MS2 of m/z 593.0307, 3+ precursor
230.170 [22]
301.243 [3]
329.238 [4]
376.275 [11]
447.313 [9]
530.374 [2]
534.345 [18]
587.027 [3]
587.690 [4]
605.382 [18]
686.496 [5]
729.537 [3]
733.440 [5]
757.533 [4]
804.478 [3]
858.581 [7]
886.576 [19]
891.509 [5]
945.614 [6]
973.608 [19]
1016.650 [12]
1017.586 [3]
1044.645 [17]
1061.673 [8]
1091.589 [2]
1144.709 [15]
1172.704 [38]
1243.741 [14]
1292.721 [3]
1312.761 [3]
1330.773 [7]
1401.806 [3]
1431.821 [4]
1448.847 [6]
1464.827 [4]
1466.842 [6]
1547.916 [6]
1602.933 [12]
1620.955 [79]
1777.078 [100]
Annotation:
ion	m/z
y1	376.275
y2	447.313
y3	534.345
y4	605.382
y5	733.440
y6	804.478
y7	891.509
y9	1091.589
y10	1448.847
b1	329.238
b2	686.496
b3	757.533
b4	886.576
b5	973.608
b6	1044.645
b7	1172.704
b8	1243.741
b9	1330.773
b10	1401.806
y10-17	1431.821
b9-18	1312.761
a1	301.243
a3	729.537
a4	858.581
a5	945.614
a6	1016.650
a7	1144.709
parent-18(3+)	587.027
parent	1777.078
tag ion	230.170
Candidates: {"[TMT6plex]-VK[TMT6plex]AESAQASAK[TMT6plex]": "99%"}
Chemical formula: C69[13C]12H140N17[15N]3O23
Calculated mass: 1776.0714 Da
Mass error: -0.6 ppm
Intensity explained: 75%
Residues whose order the peaks leave open: none

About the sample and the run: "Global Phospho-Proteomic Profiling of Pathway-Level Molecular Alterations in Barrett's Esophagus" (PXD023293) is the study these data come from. Species: Homo sapiens. Conditions of this sample: material: esophageal biopsy; multiplexed: Barrett's esophagus, paired adjacent normal and non-Barrett's control biopsies. Cleaved with trypsin. MS/MS acquired on Q Exactive HF-X. Peaks come from MaxQuant's processed lists, in which most multiply charged fragments are given as 1+.